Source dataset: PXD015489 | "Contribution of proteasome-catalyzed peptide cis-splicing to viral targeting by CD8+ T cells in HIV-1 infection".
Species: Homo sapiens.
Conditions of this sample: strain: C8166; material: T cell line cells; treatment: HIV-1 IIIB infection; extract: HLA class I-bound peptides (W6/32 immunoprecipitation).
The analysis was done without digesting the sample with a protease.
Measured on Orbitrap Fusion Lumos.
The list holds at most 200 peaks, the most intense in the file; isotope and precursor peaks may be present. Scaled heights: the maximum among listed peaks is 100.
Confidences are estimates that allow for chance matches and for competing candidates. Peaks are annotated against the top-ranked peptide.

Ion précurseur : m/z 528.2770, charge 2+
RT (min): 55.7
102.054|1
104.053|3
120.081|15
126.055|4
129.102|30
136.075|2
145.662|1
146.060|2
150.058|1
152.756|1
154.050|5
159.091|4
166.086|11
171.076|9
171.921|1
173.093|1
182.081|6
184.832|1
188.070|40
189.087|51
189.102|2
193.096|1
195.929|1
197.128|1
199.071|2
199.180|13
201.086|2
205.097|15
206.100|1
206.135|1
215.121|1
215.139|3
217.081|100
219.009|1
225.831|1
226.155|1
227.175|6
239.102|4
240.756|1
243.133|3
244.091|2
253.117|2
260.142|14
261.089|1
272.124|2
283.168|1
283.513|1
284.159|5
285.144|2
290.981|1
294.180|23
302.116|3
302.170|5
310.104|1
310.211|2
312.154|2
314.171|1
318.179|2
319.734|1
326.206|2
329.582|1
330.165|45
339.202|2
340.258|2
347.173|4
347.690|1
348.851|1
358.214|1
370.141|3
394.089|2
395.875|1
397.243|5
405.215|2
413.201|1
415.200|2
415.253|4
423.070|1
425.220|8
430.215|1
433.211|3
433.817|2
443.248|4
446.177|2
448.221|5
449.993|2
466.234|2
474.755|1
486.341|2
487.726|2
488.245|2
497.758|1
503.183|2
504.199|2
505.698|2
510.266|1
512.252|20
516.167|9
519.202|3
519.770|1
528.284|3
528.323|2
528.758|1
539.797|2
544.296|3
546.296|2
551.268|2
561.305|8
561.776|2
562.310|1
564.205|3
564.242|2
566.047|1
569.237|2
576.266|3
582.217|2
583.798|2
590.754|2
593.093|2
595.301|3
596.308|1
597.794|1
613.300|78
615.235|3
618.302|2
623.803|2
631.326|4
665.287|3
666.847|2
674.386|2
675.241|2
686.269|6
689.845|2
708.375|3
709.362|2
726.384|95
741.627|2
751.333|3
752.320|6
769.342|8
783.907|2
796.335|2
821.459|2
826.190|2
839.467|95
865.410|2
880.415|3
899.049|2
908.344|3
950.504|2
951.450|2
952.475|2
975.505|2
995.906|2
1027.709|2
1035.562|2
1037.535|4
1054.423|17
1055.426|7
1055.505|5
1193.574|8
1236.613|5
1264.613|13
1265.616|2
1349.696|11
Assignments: y1 +F = 166.09 | y2 +K = 294.18 | y3 +M = 425.22 | y4 +S = 512.25 | y5 +T = 613.30 | y6 +I = 726.38 | y7 +I = 839.47 | b2 +SE = 217.08 | b3 +I = 330.17 | b4 +I = 443.25 | b5 +T = 544.30 | b6 +S = 631.33 | y6-H2O = 708.38 | y6-NH3 = 709.36 | y7-H2O = 821.46 | y8-H2O = 950.50 | b2-H2O = 199.07 | b3-H2O = 312.15 | a2 = 189.09 | a3 = 302.17 | a4 = 415.25 | int(IT-H2O) = 197.13 | int(II-CO) = 199.18 | int(IT) = 215.14 | int(II) = 227.18 | int(EI) = 243.13 | int(MK) = 260.14 | int(SMK) = 347.17 | int(ITSM) = 433.21 | int(TSMK) = 448.22 | immonium E = 102.05 | immonium M = 104.05 | immonium F = 120.08
Match: SEIITSMKF
Estimated probability: 0.99
Formula: C47H78N10O15S
Precursor mass error: +2.4 ppm
Bond coverage: 7 of 8
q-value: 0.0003
Taxon: Homo sapiens
Neutral mass: 1054.539 Da
Order not fixed by the main ion series: S1-E2